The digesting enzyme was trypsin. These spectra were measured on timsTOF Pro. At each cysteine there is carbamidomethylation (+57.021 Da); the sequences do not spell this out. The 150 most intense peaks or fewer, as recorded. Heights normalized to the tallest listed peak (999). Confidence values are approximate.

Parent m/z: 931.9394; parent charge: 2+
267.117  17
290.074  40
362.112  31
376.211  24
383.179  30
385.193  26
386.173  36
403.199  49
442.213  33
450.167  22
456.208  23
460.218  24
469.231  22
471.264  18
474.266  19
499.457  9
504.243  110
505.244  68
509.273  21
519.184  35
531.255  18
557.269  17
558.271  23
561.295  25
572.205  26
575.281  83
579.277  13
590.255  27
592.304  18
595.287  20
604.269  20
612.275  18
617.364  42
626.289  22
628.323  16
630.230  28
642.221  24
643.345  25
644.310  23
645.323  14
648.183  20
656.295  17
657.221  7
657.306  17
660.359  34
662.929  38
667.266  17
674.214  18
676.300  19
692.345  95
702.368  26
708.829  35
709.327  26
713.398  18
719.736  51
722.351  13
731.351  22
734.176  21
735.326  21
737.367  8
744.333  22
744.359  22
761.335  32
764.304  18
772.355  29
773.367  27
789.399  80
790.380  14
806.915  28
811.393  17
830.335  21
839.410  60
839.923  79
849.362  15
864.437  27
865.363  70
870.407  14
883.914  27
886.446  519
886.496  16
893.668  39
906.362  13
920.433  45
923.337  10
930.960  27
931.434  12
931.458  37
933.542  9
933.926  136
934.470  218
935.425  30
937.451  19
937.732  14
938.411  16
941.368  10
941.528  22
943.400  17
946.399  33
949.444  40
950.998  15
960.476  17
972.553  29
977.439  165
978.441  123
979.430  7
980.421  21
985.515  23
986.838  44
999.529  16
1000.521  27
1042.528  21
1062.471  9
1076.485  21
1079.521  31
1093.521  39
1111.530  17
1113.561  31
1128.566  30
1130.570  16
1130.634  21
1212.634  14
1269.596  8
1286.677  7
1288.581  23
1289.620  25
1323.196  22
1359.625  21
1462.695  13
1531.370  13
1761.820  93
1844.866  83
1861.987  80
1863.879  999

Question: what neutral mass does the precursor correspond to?
1861.864 Da [(m/z − 1.00728) × 2].

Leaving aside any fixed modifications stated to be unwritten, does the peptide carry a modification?
None.

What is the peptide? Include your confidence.
1) TPGFTACELPPPEFGSR [99%]

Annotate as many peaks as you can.
y8 = 886.446; b9 = 977.439; b9 13C = 978.441; b5 = 504.243; y6 = 692.345; y16 = 1761.820; b6 = 575.281; y7 = 789.399; b5 13C = 505.244; b4 = 403.199; a9 = 949.444; y10 = 1128.566; y7-NH3 = 772.355; b4-H2O = 385.193; y11 = 1288.581; y12 = 1359.625; b7 = 735.326; y5 = 595.287; b6-H2O = 557.269; y10-NH3 = 1111.530; y9 = 999.529

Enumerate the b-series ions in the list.
b4, b5, b6, b7 and b9.

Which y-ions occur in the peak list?
y5, y6, y7, y8, y9, y10, y11, y12 and y16.

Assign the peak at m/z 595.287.
The ion y5 accounts for m/z 595.287: the last 5 residues (EFGSR), charge 1+.

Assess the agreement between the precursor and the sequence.
m/z calculated: 931.9407. Resulting error: -1.4 ppm.